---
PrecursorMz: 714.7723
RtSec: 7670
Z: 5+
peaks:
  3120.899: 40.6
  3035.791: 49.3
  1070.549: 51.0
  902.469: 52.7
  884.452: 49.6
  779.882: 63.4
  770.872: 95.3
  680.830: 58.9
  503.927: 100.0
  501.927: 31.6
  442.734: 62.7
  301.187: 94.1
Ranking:
1. YLDKQFTHPTEPTPIYNVNKLWPMQQVPGK 0.60
Observed mass: 3568.825 Da
Fragment assignments: 770.87 b13-H2O 2+, 301.19 y3, 779.88 b13 2+, 442.73 y8 2+, 680.83 b11 2+, 1070.55 y9, 884.45 y8

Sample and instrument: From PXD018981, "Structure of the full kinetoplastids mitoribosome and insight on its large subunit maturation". Species in the dataset: Leishmania tarentolae and Trypanosoma cruzi cruzi. The proteins were cleaved with trypsin. The instrument was Q Exactive.